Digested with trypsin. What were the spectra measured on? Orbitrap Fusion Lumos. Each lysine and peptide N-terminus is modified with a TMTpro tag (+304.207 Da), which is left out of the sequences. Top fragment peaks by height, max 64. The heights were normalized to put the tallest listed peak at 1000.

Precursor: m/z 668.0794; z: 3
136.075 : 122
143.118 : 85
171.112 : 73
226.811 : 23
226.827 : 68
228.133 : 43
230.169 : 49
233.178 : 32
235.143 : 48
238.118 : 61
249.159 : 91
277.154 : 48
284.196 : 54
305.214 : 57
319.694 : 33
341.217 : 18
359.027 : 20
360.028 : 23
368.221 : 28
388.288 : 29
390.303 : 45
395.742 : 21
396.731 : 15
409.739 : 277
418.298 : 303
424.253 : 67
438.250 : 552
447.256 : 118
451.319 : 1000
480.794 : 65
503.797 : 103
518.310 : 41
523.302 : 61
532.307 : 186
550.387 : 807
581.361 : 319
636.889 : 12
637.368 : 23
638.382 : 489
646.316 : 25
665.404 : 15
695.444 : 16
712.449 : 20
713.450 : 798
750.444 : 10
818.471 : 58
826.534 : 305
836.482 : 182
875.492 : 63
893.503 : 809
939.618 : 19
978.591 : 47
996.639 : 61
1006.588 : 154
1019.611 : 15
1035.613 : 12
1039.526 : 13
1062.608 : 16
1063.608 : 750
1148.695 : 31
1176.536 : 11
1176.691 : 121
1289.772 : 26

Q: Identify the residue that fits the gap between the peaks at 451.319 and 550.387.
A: A gap of 99.068 fits valine (V), residue mass 99.068.

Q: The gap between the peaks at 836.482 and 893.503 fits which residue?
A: Here the gap is 57.021, a match for glycine (G) with its residue mass of 57.021.

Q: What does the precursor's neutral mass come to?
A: The expression (m/z − 1.00728) × 3 evaluates to 2001.216 Da.

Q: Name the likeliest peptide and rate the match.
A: LYGPTGIGILYVK
Match probability: 0.99
Next best: none

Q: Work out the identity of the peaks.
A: 451.32 = y1 | 550.39 = y2 | 713.45 = y3 | 826.53 = y4 | 939.62 = y5 | 996.64 = y6 | 418.30 = b1 | 581.36 = b2 | 638.38 = b3 | 836.48 = b5 | 893.50 = b6 | 1006.59 = b7 | 1063.61 = b8 | 1176.69 = b9 | 1289.77 = b10 | 695.44 = y3-H2O | 818.47 = b5-H2O | 875.49 = b6-H2O | 390.30 = a1 | 978.59 = a7 | 1035.61 = a8 | 1148.70 = a9 | 143.12 = internal GI-CO | 171.11 = internal GI | 228.13 = internal GIG | 249.16 = internal LY-CO | 277.15 = internal LY | 284.20 = internal IGI | 341.22 = internal GIGI | 447.26 = internal GILY | 136.08 = imm. Y | 305.21 = cleaved tag

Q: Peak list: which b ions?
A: b1, b2, b3, b5, b6, b7, b8, b9 and b10.

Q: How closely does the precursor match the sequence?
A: Compared with the calculated m/z (668.0793), the error amounts to +0.2 ppm.

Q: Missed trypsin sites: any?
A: It has none.